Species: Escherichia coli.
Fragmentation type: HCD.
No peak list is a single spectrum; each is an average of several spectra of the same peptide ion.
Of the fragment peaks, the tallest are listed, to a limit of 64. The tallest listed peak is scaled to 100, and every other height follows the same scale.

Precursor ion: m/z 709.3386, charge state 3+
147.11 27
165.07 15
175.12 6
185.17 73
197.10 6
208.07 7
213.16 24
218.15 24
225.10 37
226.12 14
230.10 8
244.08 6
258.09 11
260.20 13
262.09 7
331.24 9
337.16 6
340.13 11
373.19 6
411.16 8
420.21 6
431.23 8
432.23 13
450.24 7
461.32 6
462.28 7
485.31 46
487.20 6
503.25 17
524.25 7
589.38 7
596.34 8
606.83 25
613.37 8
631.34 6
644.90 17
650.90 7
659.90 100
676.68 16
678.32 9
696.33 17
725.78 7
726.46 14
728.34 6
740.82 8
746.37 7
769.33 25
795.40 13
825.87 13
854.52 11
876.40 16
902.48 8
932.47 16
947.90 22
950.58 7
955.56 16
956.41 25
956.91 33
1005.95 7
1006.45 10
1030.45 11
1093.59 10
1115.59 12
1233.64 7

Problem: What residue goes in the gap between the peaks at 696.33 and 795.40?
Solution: The distance between the peaks is 99.07, which fits the residue mass of valine (V), 99.07.

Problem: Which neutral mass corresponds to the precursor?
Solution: By the relation M = (m/z − 1.00728) × 3, M is 2124.994 Da.

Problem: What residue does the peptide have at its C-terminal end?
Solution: Lysine (K)

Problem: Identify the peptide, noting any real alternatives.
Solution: SHDALTAVTSLSVDKT(ph)SGEK [0.85]; or SHDALTAVTSLSVDKTS(ph)GEK [0.15]
These differ only in where the modification sits.

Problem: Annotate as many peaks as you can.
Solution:
- 147.11: y1
- 197.10: a2
- 225.10: b2
- 340.13: b3
- 411.16: b4
- 420.21: y4
- 503.25: y5-H3PO4
- 524.25: b5
- 631.34: y6-H3PO4
- 676.68: precursor-H3PO4^3+
- 678.32: b7-H2O
- 696.33: b7
- 746.37: y7-H3PO4
- 795.40: b8
- 902.48: y18-H3PO4^2+
- 932.47: y9-H3PO4
- 1030.45: y9
- 1233.64: y12-H3PO4

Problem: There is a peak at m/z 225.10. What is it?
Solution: The ion b2 accounts for m/z 225.10: the first 2 residues (SH), charge 1+.

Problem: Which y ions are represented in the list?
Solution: y1, y4 and y9.